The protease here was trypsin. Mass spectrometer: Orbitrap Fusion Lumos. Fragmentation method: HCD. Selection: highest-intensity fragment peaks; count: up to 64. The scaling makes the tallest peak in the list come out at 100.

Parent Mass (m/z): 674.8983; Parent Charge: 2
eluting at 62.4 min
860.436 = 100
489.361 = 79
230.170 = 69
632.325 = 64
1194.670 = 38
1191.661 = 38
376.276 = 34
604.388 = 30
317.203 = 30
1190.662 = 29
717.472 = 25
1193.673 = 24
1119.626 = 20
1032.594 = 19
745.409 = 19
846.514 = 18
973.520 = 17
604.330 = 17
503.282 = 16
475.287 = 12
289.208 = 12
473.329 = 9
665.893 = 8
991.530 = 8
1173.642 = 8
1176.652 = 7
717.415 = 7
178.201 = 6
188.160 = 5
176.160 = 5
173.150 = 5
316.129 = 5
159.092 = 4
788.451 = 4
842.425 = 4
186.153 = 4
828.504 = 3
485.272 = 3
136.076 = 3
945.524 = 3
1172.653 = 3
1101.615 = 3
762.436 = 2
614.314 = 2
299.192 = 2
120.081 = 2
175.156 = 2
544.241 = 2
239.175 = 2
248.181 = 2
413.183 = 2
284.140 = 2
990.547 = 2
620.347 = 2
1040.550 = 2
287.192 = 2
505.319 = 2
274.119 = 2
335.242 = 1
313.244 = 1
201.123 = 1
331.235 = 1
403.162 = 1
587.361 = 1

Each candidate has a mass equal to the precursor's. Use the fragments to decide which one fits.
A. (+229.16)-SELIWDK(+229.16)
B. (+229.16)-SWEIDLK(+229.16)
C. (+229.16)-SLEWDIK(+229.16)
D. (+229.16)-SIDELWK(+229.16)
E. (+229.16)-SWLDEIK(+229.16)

Best fit: B

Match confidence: very high, 99%
Labelled peaks: {"159.092": "immonium W", "230.170": "tag ion", "289.208": "a1", "316.129": "int(WE)", "317.203": "b1", "376.276": "y1", "475.287": "a2", "485.272": "b2-H2O", "489.361": "y2", "503.282": "b2", "544.241": "int(WEID)", "587.361": "y3-NH3", "604.330": "a3", "604.388": "y3", "614.314": "b3-H2O", "632.325": "b3", "665.893": "p-H2O^2", "717.415": "a4", "717.472": "y4", "745.409": "b4", "828.504": "y5-H2O", "842.425": "b5-H2O", "846.514": "y5", "860.436": "b5", "945.524": "a6", "973.520": "b6", "1032.594": "y6"}